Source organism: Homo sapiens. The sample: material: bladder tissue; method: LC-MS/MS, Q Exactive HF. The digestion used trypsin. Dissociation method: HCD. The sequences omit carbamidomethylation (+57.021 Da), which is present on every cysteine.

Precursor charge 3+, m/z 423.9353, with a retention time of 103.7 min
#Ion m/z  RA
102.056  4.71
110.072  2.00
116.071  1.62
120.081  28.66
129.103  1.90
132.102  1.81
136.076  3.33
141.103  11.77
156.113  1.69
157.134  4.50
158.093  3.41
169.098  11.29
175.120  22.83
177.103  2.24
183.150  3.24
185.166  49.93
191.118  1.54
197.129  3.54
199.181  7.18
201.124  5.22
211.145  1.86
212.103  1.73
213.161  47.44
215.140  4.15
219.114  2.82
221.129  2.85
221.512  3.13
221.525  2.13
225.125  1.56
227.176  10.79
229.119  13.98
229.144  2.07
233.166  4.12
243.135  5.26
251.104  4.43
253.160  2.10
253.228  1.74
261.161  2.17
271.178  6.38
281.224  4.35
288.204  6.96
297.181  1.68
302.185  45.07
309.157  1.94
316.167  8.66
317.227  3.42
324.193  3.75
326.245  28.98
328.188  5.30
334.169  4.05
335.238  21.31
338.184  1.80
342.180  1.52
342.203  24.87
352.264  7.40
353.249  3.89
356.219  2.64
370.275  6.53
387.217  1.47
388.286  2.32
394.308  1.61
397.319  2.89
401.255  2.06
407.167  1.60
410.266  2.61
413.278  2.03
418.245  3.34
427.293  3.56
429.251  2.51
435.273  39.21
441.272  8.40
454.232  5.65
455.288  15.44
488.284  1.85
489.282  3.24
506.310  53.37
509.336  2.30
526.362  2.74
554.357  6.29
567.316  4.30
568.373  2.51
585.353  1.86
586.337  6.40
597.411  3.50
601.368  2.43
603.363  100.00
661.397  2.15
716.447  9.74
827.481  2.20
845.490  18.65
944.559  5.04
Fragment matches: {"175.120": "y1", "288.204": "y2", "435.273": "y3", "506.310": "y4", "603.363": "y5", "302.185": "y5++", "716.447": "y6", "845.490": "y7", "944.559": "y8", "213.161": "b2", "326.245": "b3", "554.357": "b5", "158.093": "y1-NH3", "271.178": "y2-NH3", "418.245": "y3-NH3", "489.282": "y4-NH3", "586.337": "y5-NH3", "827.481": "y7-H2O", "185.166": "a2", "526.362": "a5", "141.103": "internal PA-CO", "169.098": "internal PA", "183.150": "internal LP-CO", "191.118": "internal AF-CO", "199.181": "internal LL-CO", "201.124": "internal VE-CO", "211.145": "internal LP", "215.140": "internal EL-CO", "219.114": "internal AF", "225.125": "internal EL-H2O", "227.176": "internal LL", "229.119": "internal VE", "233.166": "internal FL-CO", "243.135": "internal EL", "261.161": "internal FL", "316.167": "internal PAF", "324.193": "internal LVE-H2O", "342.203": "internal LVE", "429.251": "internal LPAF", "455.288": "internal LLVE", "102.056": "immonium E", "120.081": "immonium F"}
Assignment: VLLVELPAFLR
Probability correct: 99%
Also possible: none close
PTMs: none | Theoretical neutral mass: 1268.7856 Da | Explained intensity: 80% | Bonds covered: 9 of 10 | Species: Homo sapiens | Precursor neutral mass: 1268.784 Da